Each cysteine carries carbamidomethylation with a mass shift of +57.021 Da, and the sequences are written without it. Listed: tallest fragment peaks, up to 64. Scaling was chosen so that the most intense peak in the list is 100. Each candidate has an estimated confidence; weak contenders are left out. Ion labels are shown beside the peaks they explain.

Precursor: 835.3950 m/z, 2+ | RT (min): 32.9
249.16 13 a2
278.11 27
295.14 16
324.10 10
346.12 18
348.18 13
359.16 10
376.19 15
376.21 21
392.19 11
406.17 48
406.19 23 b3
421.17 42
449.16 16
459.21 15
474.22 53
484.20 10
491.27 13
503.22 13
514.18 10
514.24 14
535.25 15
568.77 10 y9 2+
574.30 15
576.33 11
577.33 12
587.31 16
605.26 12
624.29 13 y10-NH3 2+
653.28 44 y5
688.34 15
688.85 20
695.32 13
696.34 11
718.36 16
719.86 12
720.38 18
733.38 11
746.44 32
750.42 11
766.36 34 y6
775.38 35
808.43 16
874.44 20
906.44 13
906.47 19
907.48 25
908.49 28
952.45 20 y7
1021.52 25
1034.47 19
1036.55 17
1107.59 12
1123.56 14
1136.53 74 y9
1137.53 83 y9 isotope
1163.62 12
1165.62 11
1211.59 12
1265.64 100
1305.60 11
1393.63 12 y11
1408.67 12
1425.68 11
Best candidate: LYEQPSWIFCNGR
Probability correct: 99%
Other possibilities: none close
Modifications: only the fixed ones
Precursor mass error: +2.1 ppm
Matched intensity: 24%
Protein match: Sterile alpha motif domain-containing protein 9-like (Samd9l, Q69Z37)
Taxon: Mus musculus
Observed mass: 1668.775 Da
Stretches of unproven order: L1-Y2, P5-S6, F9-R13
Probably mixed in: YNQPFFVTSLPDDK, 2+, precursor 835.91. Ions: b3 (406.17) | y4 (474.22) | b4 (503.22) | y7 (775.38) | y9 (1021.52) | y11 (1265.64)

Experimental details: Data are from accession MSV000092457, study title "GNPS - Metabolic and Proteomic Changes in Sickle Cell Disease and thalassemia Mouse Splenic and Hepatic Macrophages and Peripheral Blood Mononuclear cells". This sample is of Mus musculus origin. The study asks how macrophage metabolism and proteome are reprogrammed in two mouse models of beta-globin disorders: Berkeley sickle cell mice (Berk-ss) and beta-thalassemia mice (Hbbth3/+). Both are compared with background C57BL6/J mice. Spleen macrophages, liver macrophages and peripheral blood mononuclear cells were profiled by metabolomics and proteomics. Sample details: material: spleen macrophages; health: beta-thalassemia; genotype: Hbbth3/+ (heterozygous beta1/beta2 globin deletion). For digestion, trypsin was used. Mass spectrometer used: timsTOF Pro 2.